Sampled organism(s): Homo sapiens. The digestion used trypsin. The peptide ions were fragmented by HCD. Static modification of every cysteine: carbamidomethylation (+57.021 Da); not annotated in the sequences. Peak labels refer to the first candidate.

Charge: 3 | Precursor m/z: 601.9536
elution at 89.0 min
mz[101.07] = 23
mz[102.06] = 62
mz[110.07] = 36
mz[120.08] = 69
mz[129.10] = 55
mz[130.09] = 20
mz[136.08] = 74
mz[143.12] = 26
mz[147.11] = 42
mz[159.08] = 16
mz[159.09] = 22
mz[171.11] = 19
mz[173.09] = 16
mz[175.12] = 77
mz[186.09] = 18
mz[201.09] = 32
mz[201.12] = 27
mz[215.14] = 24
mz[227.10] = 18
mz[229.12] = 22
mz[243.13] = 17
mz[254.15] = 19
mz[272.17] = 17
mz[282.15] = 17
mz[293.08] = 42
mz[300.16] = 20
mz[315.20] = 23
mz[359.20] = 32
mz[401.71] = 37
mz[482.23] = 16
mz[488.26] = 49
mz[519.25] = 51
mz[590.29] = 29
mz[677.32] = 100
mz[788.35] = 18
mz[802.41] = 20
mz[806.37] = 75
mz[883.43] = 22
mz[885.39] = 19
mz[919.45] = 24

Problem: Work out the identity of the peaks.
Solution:
175.12,y_1 +R
519.25,y_4 +SQE
590.29,y_5 +A
677.32,y_6 +S
806.37,y_7 +E
919.45,y_8 +L
201.09,b_2 +EA
300.16,b_3 +V
885.39,b_9
788.35,y_7-H2O
282.15,b_3-H2O
482.23,b_5-H2O
102.06,a_1
173.09,a_2
143.12,internal AV-CO
159.08,internal SA
171.11,internal AV
186.09,internal GQ
201.12,internal VE-CO
215.14,internal EL-CO
229.12,internal VE
243.13,internal EL
101.07,Q immonium

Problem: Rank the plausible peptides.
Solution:
1. EAVEAAGQELESASQER | 99%

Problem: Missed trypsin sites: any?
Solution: The peptide contains none.

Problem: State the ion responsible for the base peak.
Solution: m/z 677.32 is due to y_6, that is, the last 6 residues (SASQER), charge 1+.

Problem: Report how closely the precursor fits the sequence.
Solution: With a calculated m/z of 601.9500, the error comes to +5.9 ppm.